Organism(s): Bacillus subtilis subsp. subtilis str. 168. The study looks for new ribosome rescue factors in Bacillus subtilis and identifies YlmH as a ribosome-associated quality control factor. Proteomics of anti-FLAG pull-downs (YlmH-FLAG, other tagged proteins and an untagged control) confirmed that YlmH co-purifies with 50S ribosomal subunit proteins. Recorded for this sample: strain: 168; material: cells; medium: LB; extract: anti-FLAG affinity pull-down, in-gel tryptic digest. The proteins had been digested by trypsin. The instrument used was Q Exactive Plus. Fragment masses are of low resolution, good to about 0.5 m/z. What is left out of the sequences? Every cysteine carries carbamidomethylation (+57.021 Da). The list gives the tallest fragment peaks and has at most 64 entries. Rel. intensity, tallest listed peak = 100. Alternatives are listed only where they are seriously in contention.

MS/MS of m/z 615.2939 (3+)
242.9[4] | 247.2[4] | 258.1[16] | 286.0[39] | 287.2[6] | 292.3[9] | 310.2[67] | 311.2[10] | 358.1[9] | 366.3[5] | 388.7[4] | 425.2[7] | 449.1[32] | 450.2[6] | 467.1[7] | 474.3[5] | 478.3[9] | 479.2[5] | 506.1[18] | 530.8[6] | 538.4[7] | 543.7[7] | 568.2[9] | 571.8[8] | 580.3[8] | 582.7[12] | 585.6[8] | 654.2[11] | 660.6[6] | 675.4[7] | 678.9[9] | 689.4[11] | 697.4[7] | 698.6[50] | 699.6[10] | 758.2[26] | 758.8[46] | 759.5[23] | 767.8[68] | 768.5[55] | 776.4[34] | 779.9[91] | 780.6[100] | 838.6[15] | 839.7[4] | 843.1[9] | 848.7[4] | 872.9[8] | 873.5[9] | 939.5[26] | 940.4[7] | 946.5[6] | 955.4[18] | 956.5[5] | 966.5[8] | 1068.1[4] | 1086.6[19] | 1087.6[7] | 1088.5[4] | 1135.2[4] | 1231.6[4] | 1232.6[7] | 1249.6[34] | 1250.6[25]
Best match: [Delta:H(2)C(2)]-VCYFTSNGITHIDYK
P(correct): 85%
Other contenders: none of these (15%)
Modifications: an acetaldehyde adduct on the N-terminus | Theoretical neutral mass: 1842.8611 Da | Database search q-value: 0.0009 | Protein: Small ribosomal subunit protein bS18 (rpsR, P21475) | Location: 15-29 | Protein's organism: Bacillus subtilis | Precursor neutral mass: 1842.860 Da
Fragment ions:
| m/z | ion |
|---|---|
| 310.2 | y_2 |
| 425.2 | y_3 |
| 538.4 | y_4 |
| 675.4 | y_5 |
| 776.4 | y_6 |
| 388.7 | y_6^2+ |
| 946.5 | y_8 |
| 530.8 | y_9^2+ |
| 698.6 | y_12^2+ |
| 779.9 | y_13^2+ |
| 286.0 | b_2 |
| 449.1 | b_3 |
| 697.4 | b_5 |
| 955.4 | b_8 |
| 478.3 | b_8^2+ |
| 585.6 | b_10^2+ |
| 654.2 | b_11^2+ |
| 767.8 | b_13^2+ |
| 292.3 | y_2-H2O |
| 1231.6 | y_11-NH3 |
| 689.4 | y_12-H2O^2+ |
| 758.8 | b_13-H2O^2+ |
| 258.1 | a_2 |
| 568.2 | a_4 |
| 450.2 | b_3 isotope |
| 956.5 | b_8 isotope |